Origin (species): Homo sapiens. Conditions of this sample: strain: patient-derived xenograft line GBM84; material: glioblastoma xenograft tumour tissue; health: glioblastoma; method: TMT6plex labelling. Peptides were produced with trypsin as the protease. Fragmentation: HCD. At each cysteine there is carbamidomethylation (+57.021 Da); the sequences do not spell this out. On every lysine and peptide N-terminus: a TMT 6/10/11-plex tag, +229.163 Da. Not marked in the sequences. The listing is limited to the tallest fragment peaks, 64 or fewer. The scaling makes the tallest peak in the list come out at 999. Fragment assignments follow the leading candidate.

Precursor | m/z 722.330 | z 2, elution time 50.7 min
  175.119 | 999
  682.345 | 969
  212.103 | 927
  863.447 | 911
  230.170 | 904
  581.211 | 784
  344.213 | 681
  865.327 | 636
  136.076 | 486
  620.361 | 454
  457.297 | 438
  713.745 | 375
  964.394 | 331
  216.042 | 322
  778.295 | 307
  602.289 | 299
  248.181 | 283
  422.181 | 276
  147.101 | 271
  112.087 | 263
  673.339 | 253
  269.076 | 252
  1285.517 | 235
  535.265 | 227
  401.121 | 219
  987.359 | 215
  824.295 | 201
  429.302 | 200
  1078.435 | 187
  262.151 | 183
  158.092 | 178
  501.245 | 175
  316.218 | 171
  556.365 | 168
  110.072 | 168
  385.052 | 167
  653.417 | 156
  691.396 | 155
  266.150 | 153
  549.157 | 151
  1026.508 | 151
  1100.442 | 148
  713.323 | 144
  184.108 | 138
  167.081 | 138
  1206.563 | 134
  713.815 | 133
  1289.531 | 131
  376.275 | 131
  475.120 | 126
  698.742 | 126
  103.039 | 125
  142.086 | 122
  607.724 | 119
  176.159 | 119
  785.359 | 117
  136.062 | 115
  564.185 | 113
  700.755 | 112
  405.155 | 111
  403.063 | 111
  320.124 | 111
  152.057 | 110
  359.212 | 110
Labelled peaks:
112.087,immonium R-NH3
136.076,immonium Y
158.092,y1-NH3
175.119,y1
216.042,immonium Y(ph)
230.170,cleaved tag
316.218,a1
344.213,b1
401.121,y2-NH3
429.302,a2
457.297,b2
564.185,y3-NH3
581.211,y3
620.361,b3
673.339,precursor-H3PO4 2+
691.396,b4
713.323,precursor-H2O 2+
713.815,precursor-NH3 2+
824.295,y6
863.447,b6
987.359,y7
1026.508,b7
1100.442,y8
Putative peptide: NLYAGDYY[Phospho]R (prob. 99%)
PTMs: phosphorylation on Y8
Monoisotopic mass: 1442.6434 Da
Explained intensity: 48%
Bond coverage: 7 of 8
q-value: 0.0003
Residues the ladder does not order: G5-D6